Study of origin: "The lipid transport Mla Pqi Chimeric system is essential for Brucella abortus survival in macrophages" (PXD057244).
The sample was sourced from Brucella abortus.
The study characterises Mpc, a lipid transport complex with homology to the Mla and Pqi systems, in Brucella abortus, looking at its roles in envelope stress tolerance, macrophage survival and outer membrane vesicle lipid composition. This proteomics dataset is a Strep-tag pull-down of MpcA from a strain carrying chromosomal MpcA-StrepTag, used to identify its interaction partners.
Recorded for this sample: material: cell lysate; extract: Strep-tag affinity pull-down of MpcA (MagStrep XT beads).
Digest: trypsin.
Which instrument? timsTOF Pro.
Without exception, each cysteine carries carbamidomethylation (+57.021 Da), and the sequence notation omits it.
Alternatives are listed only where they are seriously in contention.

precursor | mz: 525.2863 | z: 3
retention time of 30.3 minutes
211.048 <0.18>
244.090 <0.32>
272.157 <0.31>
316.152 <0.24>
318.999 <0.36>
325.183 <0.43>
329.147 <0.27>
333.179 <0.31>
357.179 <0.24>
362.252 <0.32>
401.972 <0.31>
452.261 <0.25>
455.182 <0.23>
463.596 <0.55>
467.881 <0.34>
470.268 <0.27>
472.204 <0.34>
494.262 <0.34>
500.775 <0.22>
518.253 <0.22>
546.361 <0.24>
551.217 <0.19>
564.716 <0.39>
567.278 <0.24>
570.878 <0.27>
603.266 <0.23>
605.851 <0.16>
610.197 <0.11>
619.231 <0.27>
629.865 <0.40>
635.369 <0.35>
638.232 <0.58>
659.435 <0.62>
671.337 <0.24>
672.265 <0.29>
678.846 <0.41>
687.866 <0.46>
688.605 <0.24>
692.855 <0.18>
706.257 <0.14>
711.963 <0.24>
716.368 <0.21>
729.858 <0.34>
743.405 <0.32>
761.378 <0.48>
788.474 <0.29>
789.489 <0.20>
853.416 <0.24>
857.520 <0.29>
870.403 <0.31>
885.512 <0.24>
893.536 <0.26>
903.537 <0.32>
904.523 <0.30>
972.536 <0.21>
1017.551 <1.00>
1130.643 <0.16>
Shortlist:
#1 SLDQLNDELGTLKK (confidence 99%)
Calculated mass: 1572.8359 Da
Precursor mass error: +0.7 ppm
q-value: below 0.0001
Organism: Brucella abortus
Peak annotations: 316.152 is b3, 357.179 is int(LDQ), 452.261 is y8++, 472.204 is int(LNDE), 500.775 is y9-NH3++, 546.361 is y5, 629.865 is y11++, 659.435 is y6, 671.337 is b6, 678.846 is y12-NH3++, 788.474 is y7, 885.512 is y8-H2O, 1017.551 is y9, 1130.643 is y10